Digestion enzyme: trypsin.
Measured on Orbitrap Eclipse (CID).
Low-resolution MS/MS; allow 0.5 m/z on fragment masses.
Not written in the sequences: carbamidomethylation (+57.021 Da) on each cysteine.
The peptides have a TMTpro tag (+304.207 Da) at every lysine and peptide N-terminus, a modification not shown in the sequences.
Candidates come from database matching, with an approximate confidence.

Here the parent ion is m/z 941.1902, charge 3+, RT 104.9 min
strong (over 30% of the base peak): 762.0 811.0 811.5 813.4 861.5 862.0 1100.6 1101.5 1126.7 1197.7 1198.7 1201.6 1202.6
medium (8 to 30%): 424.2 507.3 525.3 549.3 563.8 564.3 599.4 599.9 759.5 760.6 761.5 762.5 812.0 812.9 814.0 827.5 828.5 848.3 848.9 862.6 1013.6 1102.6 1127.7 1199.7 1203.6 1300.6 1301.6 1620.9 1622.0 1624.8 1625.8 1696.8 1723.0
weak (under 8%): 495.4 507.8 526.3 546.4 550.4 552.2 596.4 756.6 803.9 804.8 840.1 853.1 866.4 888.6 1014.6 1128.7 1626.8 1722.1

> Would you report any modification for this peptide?
No.

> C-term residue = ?
R (arginine).

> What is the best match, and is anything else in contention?
VAAPLAWIAPNLVTPDEPLPYGGR
Estimated probability: 99%
Could also be: none

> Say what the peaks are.
y5+ at 549.3, y7+ +PL at 759.5, y8+ +E at 888.6, y10+ +PD at 1100.6, y11+ +T at 1201.6, y12+ +V at 1300.6, y15+ +PNL at 1624.8, y15++ at 812.9, y16++ +A at 848.9, b3+ +VAA at 546.4, b5+ +PL at 756.6, b6+ +A at 827.5, b7+ +W at 1013.6, b7++ at 507.3, b8+ +I at 1126.7, b9+ +A at 1197.7, b9++ at 599.4, b12++ +PNL at 761.5, b13+ +V at 1620.9, b13++ at 811.5, b14+ +T at 1722.1, b14++ at 862.0, y15-H2O++ at 803.9, y5+ M+1 at 550.4, b6+ M+1 at 828.5, b7+ M+1 at 1014.6, y10+ M+1 at 1101.5, b8+ M+1 at 1127.7, b9+ M+1 at 1198.7, y11+ M+1 at 1202.6, y12+ M+1 at 1301.6, b13+ M+1 at 1622.0, b14+ M+1 at 1723.0

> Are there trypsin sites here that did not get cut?
Zero missed sites.

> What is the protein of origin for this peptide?
Sarcosine oxidase alpha subunit (KY5_7305, A0A291QLI4), residues 323 to 346.

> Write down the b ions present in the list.
b3, b5, b6, b7, b8, b9, b12, b13 and b14.

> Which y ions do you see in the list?
y5, y7, y8, y10, y11, y12, y15 and y16.